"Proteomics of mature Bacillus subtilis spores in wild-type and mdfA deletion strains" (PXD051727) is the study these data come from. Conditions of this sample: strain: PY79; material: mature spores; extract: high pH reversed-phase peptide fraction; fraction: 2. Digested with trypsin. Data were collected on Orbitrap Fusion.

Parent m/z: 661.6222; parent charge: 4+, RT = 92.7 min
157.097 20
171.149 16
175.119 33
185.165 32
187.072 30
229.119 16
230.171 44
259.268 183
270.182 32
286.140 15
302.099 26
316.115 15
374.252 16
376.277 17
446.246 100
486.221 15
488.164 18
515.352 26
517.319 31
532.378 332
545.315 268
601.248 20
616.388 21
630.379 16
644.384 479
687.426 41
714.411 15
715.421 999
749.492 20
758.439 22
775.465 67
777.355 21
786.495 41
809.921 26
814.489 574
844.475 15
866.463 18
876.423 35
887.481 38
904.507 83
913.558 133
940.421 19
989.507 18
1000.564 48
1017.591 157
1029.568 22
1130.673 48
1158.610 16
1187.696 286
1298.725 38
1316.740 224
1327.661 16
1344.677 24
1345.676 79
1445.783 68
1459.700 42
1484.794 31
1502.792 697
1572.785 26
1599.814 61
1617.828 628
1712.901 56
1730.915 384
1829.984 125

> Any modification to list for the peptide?
Yes, list a TMT 6/10/11-plex tag on the N-terminus and a TMT 6/10/11-plex tag on K19.

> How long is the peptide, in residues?
20 residues long.

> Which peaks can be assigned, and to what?
m/z 175.119: y1 +R
m/z 532.378: y2 +K[+229.1629]
m/z 775.465: y4 +QD
m/z 904.507: y5 +E
m/z 1017.591: y6 +I
m/z 1130.673: y7 +I
m/z 1187.696: y8 +G
m/z 1316.740: y9 +E
m/z 1445.783: y10 +E
m/z 1502.792: y11 +G
m/z 1617.828: y12 +D
m/z 1730.915: y13 +L
m/z 1829.984: y14 +V
m/z 446.246: b2 +[+229.1629]-SE
m/z 545.315: b3 +V
m/z 644.384: b4 +V
m/z 715.421: b5 +A
m/z 814.489: b6 +V
m/z 913.558: b7 +V
m/z 515.352: y2-NH3
m/z 630.379: y3-NH3
m/z 758.439: y4-NH3
m/z 887.481: y5-NH3
m/z 1298.725: y9-H2O
m/z 1484.794: y11-H2O
m/z 1599.814: y12-H2O
m/z 1712.901: y13-H2O
m/z 517.319: a3
m/z 616.388: a4
m/z 687.426: a5
m/z 786.495: a6
m/z 187.072: internal-GE
m/z 229.119: internal-EV
m/z 270.182: internal-VVA
m/z 286.140: internal-LDG
m/z 302.099: internal-DGE
m/z 316.115: internal-GEE
m/z 486.221: internal-IEQD
m/z 230.171: cleaved tag

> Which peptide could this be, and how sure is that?
* [+229.1629]-SEVVAVVLDGEEGIIEQDK[+229.1629]R | 0.99

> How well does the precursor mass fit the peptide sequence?
Since the calculated m/z is 661.6206, the error works out to +2.4 ppm.

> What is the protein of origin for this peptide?
GTPase Der (der, P50743), residues 258 to 277.

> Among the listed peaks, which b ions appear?
b2, b3, b4, b5, b6 and b7.